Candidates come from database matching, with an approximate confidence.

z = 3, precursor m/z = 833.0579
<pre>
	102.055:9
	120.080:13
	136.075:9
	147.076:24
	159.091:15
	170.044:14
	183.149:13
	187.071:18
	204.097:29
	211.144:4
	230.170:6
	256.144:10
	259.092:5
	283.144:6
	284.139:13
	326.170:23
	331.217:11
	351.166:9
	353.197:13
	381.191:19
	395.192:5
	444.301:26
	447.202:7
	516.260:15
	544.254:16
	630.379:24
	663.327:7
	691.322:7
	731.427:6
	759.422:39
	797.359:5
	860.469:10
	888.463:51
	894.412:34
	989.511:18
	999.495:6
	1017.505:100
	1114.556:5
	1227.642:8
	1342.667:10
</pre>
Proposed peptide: (tmt)-TIWEEEPIDC(cam)TPPWYFGQ (high, 99%)
Modifications: a TMT 6/10/11-plex tag on the N-terminus and carbamidomethylation on C10; Bond coverage: 14 of 17; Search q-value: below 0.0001; Measured neutral mass: 2496.152 Da
Identified fragments:
mz,ion
1017.51,b6
888.46,b5
759.42,b4
894.41,y7
204.10,y2
444.30,b2
147.08,y1
630.38,b3
326.17,int. PID
381.19,int. PPW
989.51,a6
187.07,y2-NH3
544.25,int. PPWY
159.09,imm. W
120.08,imm. F
284.14,int. PW
183.15,int. PI-CO
331.22,b1
1342.67,b9
256.14,int. PW-CO
860.47,a5
102.06,imm. E
136.08,imm. Y
351.17,y3
1227.64,b8
691.32,int. PPWYF
447.20,int. PWY
999.50,b6-H2O
731.43,a4
230.17,intact tag
259.09,int. EE
1114.56,b7
797.36,y6
211.14,int. PI

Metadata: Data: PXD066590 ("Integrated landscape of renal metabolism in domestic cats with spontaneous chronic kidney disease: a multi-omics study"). Sample origin: Felis catus. The sample: material: kidney cortex. The protein sample was treated with trypsin for digestion. The instrument in this experiment was Orbitrap Fusion Lumos.